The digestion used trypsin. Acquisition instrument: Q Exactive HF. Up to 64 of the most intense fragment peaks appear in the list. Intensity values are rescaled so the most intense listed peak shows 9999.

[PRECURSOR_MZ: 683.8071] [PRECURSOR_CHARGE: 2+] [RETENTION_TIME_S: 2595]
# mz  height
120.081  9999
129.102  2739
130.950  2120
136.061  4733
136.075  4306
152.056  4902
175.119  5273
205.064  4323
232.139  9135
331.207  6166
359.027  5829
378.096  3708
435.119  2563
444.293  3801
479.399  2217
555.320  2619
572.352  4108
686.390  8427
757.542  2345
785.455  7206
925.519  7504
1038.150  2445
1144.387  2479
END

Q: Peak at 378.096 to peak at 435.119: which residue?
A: The gap is 57.023, which matches glycine (G), residue mass 57.021.

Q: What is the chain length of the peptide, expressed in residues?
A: 12 residues.

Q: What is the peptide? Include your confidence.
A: DDM(+15.99)GM(+15.99)VNQIVGR
Confidence in the match: 99%

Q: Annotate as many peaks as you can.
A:
175.119,y1
205.064,int. M(+15.99)G
232.139,y2
331.207,y3
378.096,b3
435.119,b4
444.293,y4
555.320,y5-NH3
572.352,y5
686.390,y6
785.455,y7
925.519,y9-CH4SO

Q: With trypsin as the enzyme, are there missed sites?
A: No missed sites.

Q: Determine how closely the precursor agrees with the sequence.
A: Error in ppm: -1.5 (calculated m/z 683.8081).